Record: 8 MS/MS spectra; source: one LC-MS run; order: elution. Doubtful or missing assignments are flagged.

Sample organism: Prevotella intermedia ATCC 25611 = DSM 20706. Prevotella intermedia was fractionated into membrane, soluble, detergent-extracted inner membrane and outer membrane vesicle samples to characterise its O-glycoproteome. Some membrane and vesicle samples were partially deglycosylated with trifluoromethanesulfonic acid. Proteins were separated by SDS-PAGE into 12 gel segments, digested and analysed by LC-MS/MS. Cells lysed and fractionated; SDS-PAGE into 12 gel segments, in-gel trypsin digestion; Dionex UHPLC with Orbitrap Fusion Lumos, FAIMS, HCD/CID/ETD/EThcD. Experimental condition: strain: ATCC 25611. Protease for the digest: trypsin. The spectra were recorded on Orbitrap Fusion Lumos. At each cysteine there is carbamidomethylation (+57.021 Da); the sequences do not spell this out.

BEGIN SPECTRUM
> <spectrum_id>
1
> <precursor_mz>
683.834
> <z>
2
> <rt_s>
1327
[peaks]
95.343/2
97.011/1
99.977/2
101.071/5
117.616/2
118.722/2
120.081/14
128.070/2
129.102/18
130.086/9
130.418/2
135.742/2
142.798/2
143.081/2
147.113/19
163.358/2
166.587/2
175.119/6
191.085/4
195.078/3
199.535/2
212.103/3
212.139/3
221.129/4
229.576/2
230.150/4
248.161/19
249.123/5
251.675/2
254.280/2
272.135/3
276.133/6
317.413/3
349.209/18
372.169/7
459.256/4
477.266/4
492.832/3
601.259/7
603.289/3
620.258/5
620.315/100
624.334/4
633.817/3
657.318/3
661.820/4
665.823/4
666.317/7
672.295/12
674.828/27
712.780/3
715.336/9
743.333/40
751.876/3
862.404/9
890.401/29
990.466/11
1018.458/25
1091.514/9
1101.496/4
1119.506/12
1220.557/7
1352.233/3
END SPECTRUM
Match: RDEAEAAFQTTK, probability 99%
Theoretical neutral mass: 1365.6525 Da
Labelled peaks: 101.07 immonium Q, 120.08 immonium F, 129.10 y1-H2O, 130.09 y1-NH3, 143.08 internal-AA, 147.11 y1, 230.15 y2-H2O, 248.16 y2, 272.14 b2, 276.13 internal-FQ, 349.21 y3, 372.17 b7++, 459.26 y4-H2O, 477.27 y4, 601.26 b5, 624.33 y5, 672.30 b6, 674.83 p-H2O++, 715.34 a7, 743.33 b7, 862.40 a8, 890.40 b8, 990.47 a9, 1018.46 b9, 1091.51 a10, 1101.50 b10-H2O, 1119.51 b10, 1220.56 b11

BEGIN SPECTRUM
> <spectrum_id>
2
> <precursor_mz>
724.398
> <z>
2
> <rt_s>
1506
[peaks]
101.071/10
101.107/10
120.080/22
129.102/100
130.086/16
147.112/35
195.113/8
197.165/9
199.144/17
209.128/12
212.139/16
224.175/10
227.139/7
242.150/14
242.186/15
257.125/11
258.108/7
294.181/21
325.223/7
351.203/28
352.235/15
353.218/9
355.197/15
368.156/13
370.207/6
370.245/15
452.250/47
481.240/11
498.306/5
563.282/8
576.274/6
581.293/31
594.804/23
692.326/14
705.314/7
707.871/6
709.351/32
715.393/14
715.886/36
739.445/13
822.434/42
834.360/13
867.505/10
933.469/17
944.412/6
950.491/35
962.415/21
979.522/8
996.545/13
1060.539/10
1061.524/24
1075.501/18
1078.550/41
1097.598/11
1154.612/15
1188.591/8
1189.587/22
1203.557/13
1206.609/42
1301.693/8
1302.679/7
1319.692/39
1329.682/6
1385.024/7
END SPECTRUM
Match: KLQQQLQETGFK, probability 99%
Theoretical neutral mass: 1446.7831 Da
Labelled peaks: 101.07 immonium Q, 101.11 a1, 120.08 immonium F, 129.10 y1-H2O, 130.09 y1-NH3, 147.11 y1, 224.18 b2-H2O, 242.15 internal-LQ, 242.19 b2, 257.13 internal-QQ, 258.11 internal-QE, 294.18 y2, 351.20 y3, 352.24 b3-H2O, 353.22 b3-NH3, 370.21 internal-LQQ, 370.25 b3, 452.25 y4, 498.31 b4, 563.28 y5-H2O, 581.29 y5, 594.80 y10-H2O++, 692.33 y6-NH3, 709.35 y6, 715.39 p-H2O++, 715.89 p-NH3++, 739.45 b6, 822.43 y7, 867.51 b7, 933.47 y8-NH3, 950.49 y8, 979.52 b8-NH3, 996.55 b8, 1060.54 y9-H2O, 1061.52 y9-NH3, 1078.55 y9, 1097.60 b9, 1154.61 b10, 1188.59 y10-H2O, 1189.59 y10-NH3, 1206.61 y10, 1301.69 b11, 1302.68 y11-NH3, 1319.69 y11

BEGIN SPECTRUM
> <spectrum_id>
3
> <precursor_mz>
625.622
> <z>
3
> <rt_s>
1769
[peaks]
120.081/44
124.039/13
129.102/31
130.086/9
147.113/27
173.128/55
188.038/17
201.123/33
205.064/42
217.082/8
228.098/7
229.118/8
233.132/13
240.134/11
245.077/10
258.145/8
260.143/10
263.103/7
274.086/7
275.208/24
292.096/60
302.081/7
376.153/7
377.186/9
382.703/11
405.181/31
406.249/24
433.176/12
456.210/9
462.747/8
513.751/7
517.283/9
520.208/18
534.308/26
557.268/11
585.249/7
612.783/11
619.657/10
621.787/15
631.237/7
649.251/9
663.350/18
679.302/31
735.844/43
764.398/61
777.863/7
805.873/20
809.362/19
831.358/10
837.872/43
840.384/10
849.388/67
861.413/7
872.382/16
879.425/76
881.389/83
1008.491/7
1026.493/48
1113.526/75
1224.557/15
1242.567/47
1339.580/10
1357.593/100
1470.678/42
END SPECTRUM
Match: ISGM[+15.9949]IDESFDTEQMKK, probability 99%
Theoretical neutral mass: 1873.8438 Da
Labelled peaks: 120.08 immonium F, 129.10 y1-H2O, 130.09 y1-NH3, 147.11 y1, 173.13 a2, 201.12 b2, 205.06 internal-GM[+15.9949], 217.08 internal-ES, 229.12 internal-ID, 240.13 b3-H2O, 245.08 internal-DE, 258.15 b3, 260.14 internal-MK, 263.10 internal-FD, 274.09 internal-SGM[+15.9949]-H2O, 275.21 y2, 292.10 internal-SGM[+15.9949], 376.15 internal-M[+15.9949]ID, 377.19 a4, 382.70 y6++, 405.18 b4, 406.25 y3, 433.18 internal-GM[+15.9949]ID, 513.75 y8++, 517.28 y4-NH3, 534.31 y4, 557.27 y9++, 612.78 y10-H2O++, 621.79 y10++, 663.35 y5, 679.30 y11++, 735.84 y12++, 764.40 y6, 805.87 y14-CH4SO++, 809.36 y13++, 831.36 b8-H2O, 837.87 y14++, 849.39 y15-CH4SO++, 861.41 y7-H2O, 872.38 y15-H2O++, 879.43 y7, 881.39 y15++, 1008.49 y8-H2O, 1026.49 y8, 1113.53 y9, 1224.56 y10-H2O, 1242.57 y10, 1339.58 y11-H2O, 1357.59 y11, 1470.68 y12

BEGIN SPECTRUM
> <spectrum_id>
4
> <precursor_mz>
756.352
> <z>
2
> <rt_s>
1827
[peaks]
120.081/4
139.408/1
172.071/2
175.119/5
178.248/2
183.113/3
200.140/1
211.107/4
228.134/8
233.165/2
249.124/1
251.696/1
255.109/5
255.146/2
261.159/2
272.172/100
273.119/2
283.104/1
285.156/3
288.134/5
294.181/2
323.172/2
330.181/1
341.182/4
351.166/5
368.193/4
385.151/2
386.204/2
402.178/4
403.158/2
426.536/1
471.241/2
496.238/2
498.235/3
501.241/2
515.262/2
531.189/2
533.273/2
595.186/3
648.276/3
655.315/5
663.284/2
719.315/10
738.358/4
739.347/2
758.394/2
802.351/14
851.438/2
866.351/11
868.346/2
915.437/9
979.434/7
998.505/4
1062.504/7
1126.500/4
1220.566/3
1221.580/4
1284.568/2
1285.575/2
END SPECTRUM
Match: LNGTFIM[+15.9949]AM[+15.9949]NDPR, probability 99%
Theoretical neutral mass: 1510.6908 Da
Labelled peaks: 120.08 immonium F, 172.07 internal-NG, 175.12 y1, 200.14 a2, 211.11 b2-NH3, 228.13 b2, 233.17 internal-FI-CO, 249.12 internal-TF, 255.11 internal-NGT-H2O, 255.15 y2-NH3, 261.16 internal-FI, 272.17 y2, 273.12 internal-NGT, 285.16 b3, 368.19 b4-H2O, 386.20 b4, 501.24 y4, 515.26 b5-H2O, 533.27 b5, 648.28 y5, 655.32 y6-CH4SO, 719.32 y6, 802.35 y7-CH4SO, 866.35 y7, 915.44 y8-CH4SO, 979.43 y8, 1062.50 y9-CH4SO, 1126.50 y9, 1220.57 y11-CH4SO, 1221.58 y11-CH4SO 13C, 1284.57 y11, 1285.58 y11 13C

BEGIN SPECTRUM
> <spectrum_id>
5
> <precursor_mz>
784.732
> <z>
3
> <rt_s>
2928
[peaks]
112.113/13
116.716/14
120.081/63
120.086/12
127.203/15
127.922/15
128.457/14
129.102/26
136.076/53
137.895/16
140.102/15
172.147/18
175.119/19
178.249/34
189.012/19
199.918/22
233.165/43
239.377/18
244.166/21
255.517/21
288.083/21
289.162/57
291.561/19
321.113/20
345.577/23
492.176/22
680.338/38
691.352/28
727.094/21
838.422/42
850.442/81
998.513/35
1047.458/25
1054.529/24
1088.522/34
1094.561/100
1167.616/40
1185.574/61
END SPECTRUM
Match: EAFGSIHALQIPSYFGNPTFR, probability 90%
Theoretical neutral mass: 2351.1699 Da
Labelled peaks: 120.08 immonium F, 136.08 immonium Y, 175.12 y1, 691.35 y6, 838.42 y7, 1054.53 b10, 1088.52 y9, 1167.62 b11, 1185.57 y10

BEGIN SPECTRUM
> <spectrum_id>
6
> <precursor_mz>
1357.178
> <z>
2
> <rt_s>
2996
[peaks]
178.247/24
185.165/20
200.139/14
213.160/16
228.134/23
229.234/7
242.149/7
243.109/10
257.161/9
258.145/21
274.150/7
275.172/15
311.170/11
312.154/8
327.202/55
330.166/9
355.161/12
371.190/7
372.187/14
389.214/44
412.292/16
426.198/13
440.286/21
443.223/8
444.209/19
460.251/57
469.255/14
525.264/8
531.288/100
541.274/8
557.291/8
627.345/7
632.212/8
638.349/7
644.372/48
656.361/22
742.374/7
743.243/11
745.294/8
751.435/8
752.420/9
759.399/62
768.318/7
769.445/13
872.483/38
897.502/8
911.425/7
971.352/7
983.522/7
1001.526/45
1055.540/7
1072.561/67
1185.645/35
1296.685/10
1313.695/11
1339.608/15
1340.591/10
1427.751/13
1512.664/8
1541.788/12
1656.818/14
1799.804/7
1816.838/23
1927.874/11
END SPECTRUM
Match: LVNLTDLQCDNNQLAELDIAANQK, probability 99%
Theoretical neutral mass: 2712.3389 Da
Labelled peaks: 185.17 a2, 200.14 internal-NL-CO, 213.16 b2, 228.13 internal-NL, 242.15 internal-LQ, 243.11 internal-NQ, 257.16 y2-H2O, 258.15 y2-NH3, 275.17 y2, 312.15 internal-LTD-H2O, 327.20 b3, 330.17 internal-LTD, 371.19 internal-DIAA, 372.19 y3-NH3, 389.21 y3, 412.29 a4, 440.29 b4, 443.22 y4-NH3, 444.21 internal-NLTD, 460.25 y4, 531.29 y5, 627.35 y6-NH3, 638.35 b6-H2O, 644.37 y6, 656.36 b6, 742.37 y7-NH3, 751.44 b7-H2O, 752.42 b7-NH3, 759.40 y7, 769.45 b7, 872.48 y8, 897.50 b8, 983.52 y9-H2O, 1001.53 y9, 1055.54 y10-NH3, 1072.56 y10, 1185.65 y11, 1296.69 y12-NH3, 1313.70 y12, 1427.75 y13, 1541.79 y14, 1656.82 y15, 1816.84 y16, 1927.87 y17-NH3

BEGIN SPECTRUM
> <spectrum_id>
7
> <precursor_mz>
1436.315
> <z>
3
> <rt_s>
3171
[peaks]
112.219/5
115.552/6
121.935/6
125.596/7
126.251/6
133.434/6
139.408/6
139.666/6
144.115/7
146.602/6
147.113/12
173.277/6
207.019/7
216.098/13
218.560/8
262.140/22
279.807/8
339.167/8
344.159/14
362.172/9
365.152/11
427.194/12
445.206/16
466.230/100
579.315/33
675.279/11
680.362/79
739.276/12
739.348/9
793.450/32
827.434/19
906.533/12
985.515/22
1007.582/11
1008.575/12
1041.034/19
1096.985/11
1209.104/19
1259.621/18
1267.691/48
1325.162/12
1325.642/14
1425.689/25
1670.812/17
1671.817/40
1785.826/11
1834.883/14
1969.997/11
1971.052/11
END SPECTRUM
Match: TNQTM[+15.9949]M[+15.9949]QDDFTNAQMTGFDQPFKDNTPYTIITIGFDK, probability 40%; TNQTM[+15.9949]M[+15.9949]QDDFTNAQMTGFDQPFKDNTPYTIITLGFDK, probability 40%
Labelled peaks (top candidate): 147.11 y1, 216.10 b2, 262.14 y2, 344.16 b3, 362.17 internal-TPY, 427.19 b4-H2O, 445.21 b4, 466.23 y4, 579.32 y5, 675.28 b6-CH4SO, 680.36 y6, 739.28 b6, 793.45 y7, 906.53 y8, 985.52 y17++, 1007.58 y9, 1041.03 y18-NH3++, 1209.10 y21++, 1259.62 y22++, 1267.69 y11, 1325.16 y23++

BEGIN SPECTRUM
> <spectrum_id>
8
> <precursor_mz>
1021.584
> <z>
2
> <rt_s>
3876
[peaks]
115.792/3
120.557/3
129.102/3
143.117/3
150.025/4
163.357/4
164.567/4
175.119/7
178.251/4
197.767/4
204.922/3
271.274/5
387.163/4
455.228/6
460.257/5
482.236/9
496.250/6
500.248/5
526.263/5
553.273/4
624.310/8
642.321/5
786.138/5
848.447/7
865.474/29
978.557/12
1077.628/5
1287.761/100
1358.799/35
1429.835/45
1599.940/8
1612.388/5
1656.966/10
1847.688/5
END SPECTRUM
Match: IGSQGGIAAPLVIPFWFLR, probability 99%
Theoretical neutral mass: 2041.1513 Da
Labelled peaks: 143.12 a2, 175.12 y1, 482.24 b6-H2O, 500.25 b6, 848.45 y6-NH3, 865.47 y6, 978.56 y7, 1077.63 y8, 1287.76 y10, 1358.80 y11, 1429.84 y12, 1599.94 y14, 1656.97 y15